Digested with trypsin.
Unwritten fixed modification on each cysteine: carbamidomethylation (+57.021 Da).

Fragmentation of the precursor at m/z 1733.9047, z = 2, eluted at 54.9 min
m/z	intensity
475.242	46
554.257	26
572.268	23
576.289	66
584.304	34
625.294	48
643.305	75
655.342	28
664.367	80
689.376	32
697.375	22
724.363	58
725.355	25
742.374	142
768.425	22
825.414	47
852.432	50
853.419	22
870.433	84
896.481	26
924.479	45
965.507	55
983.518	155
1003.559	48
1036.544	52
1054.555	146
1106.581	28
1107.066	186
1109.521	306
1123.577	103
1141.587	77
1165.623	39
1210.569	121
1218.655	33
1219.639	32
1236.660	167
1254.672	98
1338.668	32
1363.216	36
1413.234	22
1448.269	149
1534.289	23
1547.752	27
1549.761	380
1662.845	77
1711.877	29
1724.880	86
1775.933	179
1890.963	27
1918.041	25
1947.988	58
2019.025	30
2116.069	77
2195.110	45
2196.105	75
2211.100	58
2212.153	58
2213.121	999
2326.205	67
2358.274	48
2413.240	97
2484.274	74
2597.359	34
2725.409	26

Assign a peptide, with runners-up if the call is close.
SAQLGDAVQLASLPPAGDILPNKTPCYITGWGR
Conf.: good, 90%

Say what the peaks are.
475.242 = y4, 554.257 = b6-H2O, 572.268 = b6, 576.289 = y5, 625.294 = b7-H2O, 643.305 = b7, 689.376 = y6, 724.363 = b8-H2O, 725.355 = b8-NH3, 742.374 = b8, 852.432 = y7, 870.433 = b9, 965.507 = b10-H2O, 983.518 = b10, 1036.544 = b11-H2O, 1054.555 = b11, 1107.066 = y20++, 1109.521 = y9, 1123.577 = b12-H2O, 1141.587 = b12, 1210.569 = y10, 1236.660 = b13-H2O, 1254.672 = b13, 1338.668 = y11, 1363.216 = y25++, 1448.269 = y27++, 1534.289 = y29++, 1549.761 = y13, 1662.845 = y14, 1724.880 = precursor-H2O++, 1775.933 = y15, 1890.963 = y16, 1918.041 = b20, 1947.988 = y17, 2019.025 = y18, 2116.069 = y19, 2195.110 = y20-H2O, 2196.105 = y20-NH3, 2213.121 = y20, 2326.205 = y21, 2358.274 = b24, 2413.240 = y22, 2484.274 = y23, 2597.359 = y24, 2725.409 = y25

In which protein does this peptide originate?
Chymotrypsin-like elastase family member 3A (CELA3A, P09093, Homo sapiens), residues 132 to 164.

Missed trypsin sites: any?
It contains 1, located after K23.